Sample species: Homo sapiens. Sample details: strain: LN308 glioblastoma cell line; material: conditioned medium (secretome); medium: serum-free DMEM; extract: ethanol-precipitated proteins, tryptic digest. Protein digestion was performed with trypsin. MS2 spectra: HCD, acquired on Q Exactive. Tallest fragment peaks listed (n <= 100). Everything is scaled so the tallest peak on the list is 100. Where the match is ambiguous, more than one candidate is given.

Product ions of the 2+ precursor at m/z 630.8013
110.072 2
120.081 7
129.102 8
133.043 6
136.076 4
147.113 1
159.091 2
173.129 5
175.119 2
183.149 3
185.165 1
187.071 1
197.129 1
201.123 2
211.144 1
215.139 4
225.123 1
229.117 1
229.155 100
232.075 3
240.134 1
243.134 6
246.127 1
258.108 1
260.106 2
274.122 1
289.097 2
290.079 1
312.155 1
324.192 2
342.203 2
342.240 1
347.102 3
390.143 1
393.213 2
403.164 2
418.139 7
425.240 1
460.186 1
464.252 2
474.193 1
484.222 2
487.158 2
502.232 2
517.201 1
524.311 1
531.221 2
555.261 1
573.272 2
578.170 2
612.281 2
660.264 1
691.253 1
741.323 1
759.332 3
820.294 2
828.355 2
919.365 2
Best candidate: ELVC(+57.02)AGEC(+57.02)LPL
Reliability: 0.99
Modified residues: carbamidomethylation on C4 and carbamidomethylation on C8; Chemical formula: C53H89N13O18S2; Calculated monoisotopic mass: 1259.5890 Da; Share of listed intensity explained: 72%; Protein match: Sclerostin domain-containing protein 1 (SOSTDC1, Q6X4U4); Taxon: Homo sapiens; Order taken from the database: E1-L2, G6-E7, P10-L11
Fragment annotation: 133.043 (Imm-C(cam)), 187.071 (internal GE), 211.144 (y2-H2O), 215.139 (a2), 225.123 (b2-H2O), 229.155 (y2), 232.075 (internal C(+57.02)A), 243.134 (b2), 246.127 (internal C(+57.02)L-CO), 258.108 (internal AGE), 260.106 (internal VC(+57.02)), 274.122 (internal C(+57.02)L), 289.097 (internal C(+57.02)AG), 290.079 (internal EC(+57.02)), 324.192 (b3-H2O), 342.203 (b3), 342.240 (y3), 347.102 (internal GEC(+57.02)), 403.164 (internal EC(+57.02)L), 418.139 (internal C(+57.02)AGE), 460.186 (internal GEC(+57.02)L), 484.222 (b4-H2O), 502.232 (b4), 555.261 (b5-H2O), 573.272 (b5), 612.281 (b6-H2O), 741.323 (b7-H2O), 759.332 (b7), 919.365 (b8)